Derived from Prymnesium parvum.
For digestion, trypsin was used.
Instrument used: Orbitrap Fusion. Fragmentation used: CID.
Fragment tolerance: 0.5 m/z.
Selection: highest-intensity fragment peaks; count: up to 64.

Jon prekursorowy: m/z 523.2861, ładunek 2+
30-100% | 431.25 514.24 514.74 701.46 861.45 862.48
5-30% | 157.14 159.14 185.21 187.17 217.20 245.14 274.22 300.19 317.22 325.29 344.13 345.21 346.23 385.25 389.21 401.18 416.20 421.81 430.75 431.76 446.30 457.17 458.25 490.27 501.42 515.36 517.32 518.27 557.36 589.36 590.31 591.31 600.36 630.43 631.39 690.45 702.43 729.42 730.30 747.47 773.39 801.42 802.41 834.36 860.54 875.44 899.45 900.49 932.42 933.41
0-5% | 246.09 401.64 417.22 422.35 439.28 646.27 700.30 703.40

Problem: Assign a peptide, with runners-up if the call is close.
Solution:
1) AIC(cam)AIAEGLK - 99%

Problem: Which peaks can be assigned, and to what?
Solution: precursor-H2O 2+ at 514.74, y8 2+ at 431.25, y8 at 861.45, y7 at 701.46, y8 M+1 at 862.48, y5 at 517.32, b3 at 345.21, b2 at 185.21, y6 at 630.43, y7 M+1 at 702.43, b4 at 416.20, y4 at 446.30, b9 at 899.45, a2 at 157.14, y3 or a3 at 317.22, b9 M+1 at 900.49, b6 at 600.36, y3-NH3 at 300.19, y5 M+1 at 518.27, y6 M+1 at 631.39, b7 at 729.42, a5 at 501.42, b4 M+1 at 417.22

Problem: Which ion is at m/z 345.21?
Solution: It is b3 at m/z 345.21: the first 3 residues (AIC), charge 1+.

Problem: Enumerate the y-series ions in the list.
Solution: y4, y5, y6, y7 and y8.

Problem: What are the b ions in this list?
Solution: b2, b3, b4, b6, b7 and b9.